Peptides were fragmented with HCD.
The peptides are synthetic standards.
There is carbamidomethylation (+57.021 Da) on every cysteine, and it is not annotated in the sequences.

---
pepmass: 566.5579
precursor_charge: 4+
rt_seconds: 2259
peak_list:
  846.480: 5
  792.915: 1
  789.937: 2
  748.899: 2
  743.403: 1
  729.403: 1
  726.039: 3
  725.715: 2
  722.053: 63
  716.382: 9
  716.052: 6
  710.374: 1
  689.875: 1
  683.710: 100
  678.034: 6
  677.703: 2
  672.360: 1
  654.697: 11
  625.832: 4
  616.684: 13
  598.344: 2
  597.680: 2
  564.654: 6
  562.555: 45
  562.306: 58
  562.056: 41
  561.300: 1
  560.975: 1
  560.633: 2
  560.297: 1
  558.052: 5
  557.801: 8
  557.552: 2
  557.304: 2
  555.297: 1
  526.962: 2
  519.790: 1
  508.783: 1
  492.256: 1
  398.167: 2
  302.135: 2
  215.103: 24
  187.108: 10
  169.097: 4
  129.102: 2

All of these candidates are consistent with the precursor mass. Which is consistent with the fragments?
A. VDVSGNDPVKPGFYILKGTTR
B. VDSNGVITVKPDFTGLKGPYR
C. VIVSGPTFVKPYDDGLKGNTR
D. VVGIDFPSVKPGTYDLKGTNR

B, namely VDSNGVITVKPDFTGLKGPYR. In terms of matched b and y ions, the counts are 5 for A, 15 for B, 1 for C and 1 for D.

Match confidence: very strong, 99%
Peak annotations: {"a2+": 187.108, "b2+": 215.103, "b3+": 302.135, "b4-H2O+": 398.167, "y4+": 492.256, "y9++": 519.790, "y14+++": 526.962, "precursor-H2O++++": 562.056, "precursor-NH3++++": 562.306, "precursor-NH3++++ M+1": 562.555, "y15+++": 564.654, "y16+++": 597.680, "y17+++": 616.684, "y11++": 625.832, "y18+++": 654.697, "y19+++": 683.710, "y12++": 689.875, "y20+++": 722.053, "y14++": 789.937, "y15++": 846.480}